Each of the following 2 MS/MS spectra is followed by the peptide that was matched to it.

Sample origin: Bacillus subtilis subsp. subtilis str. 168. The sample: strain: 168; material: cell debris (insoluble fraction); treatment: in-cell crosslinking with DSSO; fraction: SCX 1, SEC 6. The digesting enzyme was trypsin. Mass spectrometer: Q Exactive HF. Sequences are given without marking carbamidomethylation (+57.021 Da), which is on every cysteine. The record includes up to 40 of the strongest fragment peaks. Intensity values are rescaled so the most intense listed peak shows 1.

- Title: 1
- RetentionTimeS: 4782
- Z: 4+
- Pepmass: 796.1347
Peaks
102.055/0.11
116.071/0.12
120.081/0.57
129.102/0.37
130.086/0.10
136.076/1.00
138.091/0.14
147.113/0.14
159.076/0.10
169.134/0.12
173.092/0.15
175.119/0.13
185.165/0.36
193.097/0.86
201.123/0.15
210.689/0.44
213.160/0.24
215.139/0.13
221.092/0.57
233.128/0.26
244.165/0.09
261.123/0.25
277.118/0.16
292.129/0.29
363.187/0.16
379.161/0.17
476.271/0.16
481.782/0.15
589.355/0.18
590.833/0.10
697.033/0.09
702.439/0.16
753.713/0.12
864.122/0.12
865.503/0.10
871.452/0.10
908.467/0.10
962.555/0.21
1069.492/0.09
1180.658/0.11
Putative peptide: GYASPYM[+15.9949]VTDSDKM[+15.9949]EAVLDNPYILITDK
Chance of being right: 90%
Error: +6.7 ppm | Bond coverage: 10 of 27 | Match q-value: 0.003 | Residues the ladder does not order: G1-Y2, P5-N20, T26-D27
What each peak is: y(1) (147.113); y(3) (363.187); y(4) (476.271); y(5) (589.355); y(6) (702.439); y(7) (865.503); y(8) (962.555); y(8)++ (481.782); b(2) (221.092); b(3) (292.129); b(4) (379.161); y(1)-H2O (129.102); y(1)-NH3 (130.086); y(3)-H2O++ (173.092); a(2) (193.097); int. AS (159.076); int. VL-CO (185.165); int. VT (201.123); int. VL (213.160); int. IT (215.139); int. PY-CO (233.128); int. PY (261.123); immonium E (102.055); immonium Y (136.076)

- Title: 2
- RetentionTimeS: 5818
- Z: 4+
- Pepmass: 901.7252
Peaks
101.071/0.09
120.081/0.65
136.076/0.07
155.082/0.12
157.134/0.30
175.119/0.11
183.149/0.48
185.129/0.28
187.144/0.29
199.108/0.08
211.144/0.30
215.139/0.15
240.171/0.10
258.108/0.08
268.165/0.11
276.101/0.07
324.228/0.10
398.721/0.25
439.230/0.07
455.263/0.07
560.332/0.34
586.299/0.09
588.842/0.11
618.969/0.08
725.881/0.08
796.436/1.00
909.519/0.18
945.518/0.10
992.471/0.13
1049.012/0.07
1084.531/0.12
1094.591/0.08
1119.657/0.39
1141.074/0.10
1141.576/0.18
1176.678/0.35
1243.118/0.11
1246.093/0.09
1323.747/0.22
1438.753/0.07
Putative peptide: IAPTILEQVRDDSPVM[+15.9949]QEEIFGPILPLFTYR
Chance of being right: 90%
Error: +0.6 ppm | Bond coverage: 11 of 30 | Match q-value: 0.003 | Residues the ladder does not order: I1-A2, P3-S13, P14-E19, P23-I24, P26-L27, T29-Y30
What each peak is: y(1) (175.119); y(3) (439.230); y(4) (586.299); y(6) (796.436); y(6)++ (398.721); y(7) (909.519); y(7)++ (455.263); y(9) (1119.657); y(9)++ (560.332); y(10) (1176.678); y(10)++ (588.842); y(11) (1323.747); b(2) (185.129); b(13) (1438.753); b(19)++ (1084.531); b(20)++ (1141.074); b(22)++ (1243.118); a(2) (157.134); int. GP (155.082); int. PI-CO (183.149); int. TI-CO (187.144); int. PT (199.108); int. PI (211.144); int. TI (215.139); int. EQ (258.108); int. GPI (268.165); int. M[+15.9949]Q (276.101); int. PIL (324.228); immonium Q (101.071); immonium F (120.081); immonium Y (136.076); b(20)++ iso1 (1141.576)